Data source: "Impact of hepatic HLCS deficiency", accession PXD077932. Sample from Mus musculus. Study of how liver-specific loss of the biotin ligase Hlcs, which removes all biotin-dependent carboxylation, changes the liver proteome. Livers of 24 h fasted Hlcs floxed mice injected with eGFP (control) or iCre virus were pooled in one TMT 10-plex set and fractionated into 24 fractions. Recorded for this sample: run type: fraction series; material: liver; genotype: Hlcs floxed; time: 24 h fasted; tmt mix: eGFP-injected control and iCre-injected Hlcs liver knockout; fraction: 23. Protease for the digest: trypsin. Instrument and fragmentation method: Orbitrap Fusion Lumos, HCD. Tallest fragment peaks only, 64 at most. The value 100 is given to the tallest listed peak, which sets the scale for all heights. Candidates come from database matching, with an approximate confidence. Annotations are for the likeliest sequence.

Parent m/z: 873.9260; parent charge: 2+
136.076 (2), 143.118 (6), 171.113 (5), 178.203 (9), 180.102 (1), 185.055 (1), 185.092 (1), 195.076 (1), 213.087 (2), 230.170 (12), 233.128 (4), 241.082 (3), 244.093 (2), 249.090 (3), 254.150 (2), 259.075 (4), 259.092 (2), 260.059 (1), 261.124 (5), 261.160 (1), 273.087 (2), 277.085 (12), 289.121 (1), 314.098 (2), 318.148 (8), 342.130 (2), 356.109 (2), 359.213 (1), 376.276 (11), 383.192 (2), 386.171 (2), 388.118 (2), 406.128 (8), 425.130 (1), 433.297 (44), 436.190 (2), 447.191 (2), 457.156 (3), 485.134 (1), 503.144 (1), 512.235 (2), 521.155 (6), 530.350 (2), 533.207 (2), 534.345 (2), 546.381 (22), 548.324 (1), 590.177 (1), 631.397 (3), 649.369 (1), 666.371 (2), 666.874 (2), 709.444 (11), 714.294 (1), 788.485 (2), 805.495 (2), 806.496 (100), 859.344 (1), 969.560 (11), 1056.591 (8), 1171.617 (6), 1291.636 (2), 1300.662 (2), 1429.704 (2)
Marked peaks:
ion	m/z
Imm-Y	136.076
a2	143.118
b2	171.113
cleaved tag	230.170
YP-CO internal	233.128
EE-H2O internal	241.082
M(ox)E-CO internal	249.090
b3-CH4SO	254.150
M(ox)E-H2O internal	259.075
EE internal	259.092
YP internal	261.124
M(ox)E internal	277.085
b3	318.148
y1	376.276
b4-CH4SO	383.192
M(ox)EE-H2O internal	388.118
M(ox)EE internal	406.128
y2	433.297
b4	447.191
b5-CH4SO	512.235
M(ox)EED internal	521.155
y3	546.381
y4	709.444
b7-CH4SO	714.294
y5	806.496
y6	969.560
y7	1056.591
y8	1171.617
y9	1300.662
y10	1429.704
Rank 1: GIM(ox)EEDSYPYIGK(tmt) (99%)
Modified residues: oxidation on M3 and a TMT 6/10/11-plex tag on K13; Molecular formula: C75[13C]4H120N15[15N]O26S; Calculated monoisotopic mass: 1745.8385 Da; Error: -0.6 ppm; Intensity explained: 82%; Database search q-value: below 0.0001; Protein match: Pro-cathepsin H (Ctsh, P49935)